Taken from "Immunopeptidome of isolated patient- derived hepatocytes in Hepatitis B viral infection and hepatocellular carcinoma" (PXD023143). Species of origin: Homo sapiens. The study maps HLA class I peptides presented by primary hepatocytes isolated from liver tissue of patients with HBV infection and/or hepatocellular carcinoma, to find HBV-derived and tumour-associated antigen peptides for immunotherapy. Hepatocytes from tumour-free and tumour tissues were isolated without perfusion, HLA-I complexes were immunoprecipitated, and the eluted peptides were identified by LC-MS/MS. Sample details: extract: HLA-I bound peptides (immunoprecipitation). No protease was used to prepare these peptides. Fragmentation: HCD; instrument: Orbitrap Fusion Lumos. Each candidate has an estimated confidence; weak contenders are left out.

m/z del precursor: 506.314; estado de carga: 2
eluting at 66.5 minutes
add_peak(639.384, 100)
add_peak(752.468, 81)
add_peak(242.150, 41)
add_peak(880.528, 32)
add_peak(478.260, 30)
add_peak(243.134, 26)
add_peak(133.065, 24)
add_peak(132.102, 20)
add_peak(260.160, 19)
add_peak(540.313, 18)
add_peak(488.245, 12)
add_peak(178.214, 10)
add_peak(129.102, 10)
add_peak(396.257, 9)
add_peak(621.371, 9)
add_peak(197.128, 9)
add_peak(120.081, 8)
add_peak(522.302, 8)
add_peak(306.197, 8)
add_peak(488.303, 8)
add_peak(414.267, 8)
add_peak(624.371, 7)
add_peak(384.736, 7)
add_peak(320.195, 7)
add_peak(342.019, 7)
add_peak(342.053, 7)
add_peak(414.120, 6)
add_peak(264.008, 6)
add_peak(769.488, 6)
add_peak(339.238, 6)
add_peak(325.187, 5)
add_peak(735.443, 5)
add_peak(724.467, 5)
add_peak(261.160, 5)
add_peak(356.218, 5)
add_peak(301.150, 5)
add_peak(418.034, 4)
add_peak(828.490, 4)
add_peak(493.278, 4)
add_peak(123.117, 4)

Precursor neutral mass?
Neutral mass: 1010.613 Da; formula: (m/z − 1.00728) × 2.

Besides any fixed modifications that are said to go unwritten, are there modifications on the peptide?
No, nothing to report.

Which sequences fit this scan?
KPINSVLQL (prob. 0.99)

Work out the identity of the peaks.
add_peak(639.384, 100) b6
add_peak(752.468, 81) b7
add_peak(242.150, 41) y2-H2O
add_peak(880.528, 32) b8
add_peak(478.260, 30) ?
add_peak(243.134, 26) y2-NH3
add_peak(133.065, 24) ?
add_peak(132.102, 20) y1
add_peak(260.160, 19) y2
add_peak(540.313, 18) b5
add_peak(488.245, 12) ?
add_peak(178.214, 10) ?
add_peak(129.102, 10) ?
add_peak(396.257, 9) ?
add_peak(621.371, 9) b6-H2O
add_peak(197.128, 9) ?
add_peak(120.081, 8) ?
add_peak(522.302, 8) b5-H2O
add_peak(306.197, 8) ?
add_peak(488.303, 8) ?
add_peak(414.267, 8) ?
add_peak(624.371, 7) int(PINSVL)
add_peak(384.736, 7) ?
add_peak(320.195, 7) b6(2+)
add_peak(342.019, 7) ?
add_peak(342.053, 7) ?
add_peak(414.120, 6) ?
add_peak(264.008, 6) ?
add_peak(769.488, 6) ?
add_peak(339.238, 6) b3
add_peak(325.187, 5) int(PIN)
add_peak(735.443, 5) b7-NH3
add_peak(724.467, 5) a7
add_peak(261.160, 5) ?
add_peak(356.218, 5) y3-NH3
add_peak(301.150, 5) int(NSV)
add_peak(418.034, 4) ?
add_peak(828.490, 4) ?
add_peak(493.278, 4) ?
add_peak(123.117, 4) ?

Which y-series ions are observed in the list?
y1 and y2.

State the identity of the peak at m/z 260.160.
m/z 260.160, ion y2, the last 2 residues (QL), charge 1+.

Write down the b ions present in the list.
b3, b5, b6, b7 and b8.

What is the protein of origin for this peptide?
Peroxiredoxin-like 2C (PRXL2C, Q7RTV5), residues 201 to 209.